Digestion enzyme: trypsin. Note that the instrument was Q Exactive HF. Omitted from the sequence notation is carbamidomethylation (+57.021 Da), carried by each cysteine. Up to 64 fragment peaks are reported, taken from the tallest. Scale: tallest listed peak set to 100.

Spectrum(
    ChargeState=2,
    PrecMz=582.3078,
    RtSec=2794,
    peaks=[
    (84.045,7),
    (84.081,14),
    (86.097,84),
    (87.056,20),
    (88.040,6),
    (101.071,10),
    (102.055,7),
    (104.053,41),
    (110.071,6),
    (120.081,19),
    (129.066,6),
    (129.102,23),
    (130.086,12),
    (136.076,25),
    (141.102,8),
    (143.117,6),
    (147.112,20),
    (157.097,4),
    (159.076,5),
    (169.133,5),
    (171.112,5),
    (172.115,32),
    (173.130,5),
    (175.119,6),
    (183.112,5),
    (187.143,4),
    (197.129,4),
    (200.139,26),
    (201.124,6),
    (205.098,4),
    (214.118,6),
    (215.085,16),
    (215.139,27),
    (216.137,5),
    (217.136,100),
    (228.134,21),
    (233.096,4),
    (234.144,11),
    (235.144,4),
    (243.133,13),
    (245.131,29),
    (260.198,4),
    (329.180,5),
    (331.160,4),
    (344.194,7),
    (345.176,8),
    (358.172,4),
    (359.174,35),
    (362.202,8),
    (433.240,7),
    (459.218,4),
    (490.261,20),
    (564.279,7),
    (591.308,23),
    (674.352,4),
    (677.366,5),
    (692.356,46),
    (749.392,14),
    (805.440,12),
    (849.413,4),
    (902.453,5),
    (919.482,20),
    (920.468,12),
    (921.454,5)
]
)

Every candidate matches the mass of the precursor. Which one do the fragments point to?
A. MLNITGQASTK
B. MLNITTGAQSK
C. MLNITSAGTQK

The answer is MLNITTGAQSK, option B.

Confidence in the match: almost certain
Ion assignments:
m/z 84.045: Q-NH3 immonium
m/z 84.081: K-NH3 immonium
m/z 86.097: L/I immonium
m/z 87.056: N immonium
m/z 101.071: Q immonium
m/z 104.053: M immonium
m/z 129.066: internal-GA
m/z 129.102: y1-H2O
m/z 130.086: y1-NH3
m/z 147.112: y1
m/z 159.076: internal-TG
m/z 187.143: internal-IT-CO
m/z 197.129: internal-IT-H2O
m/z 200.139: internal-LN-CO
m/z 215.139: internal-IT
m/z 217.136: a2
m/z 228.134: internal-LN
m/z 234.144: y2
m/z 245.131: b2
m/z 329.180: internal-NIT
m/z 331.160: internal-TTGA
m/z 344.194: y3-H2O
m/z 345.176: y3-NH3
m/z 358.172: internal-TGAQ
m/z 359.174: b3
m/z 362.202: y3
m/z 433.240: y4
m/z 490.261: y5
m/z 591.308: y6
m/z 674.352: b6
m/z 692.356: y7
m/z 805.440: y8
m/z 902.453: y9-NH3
m/z 919.482: y9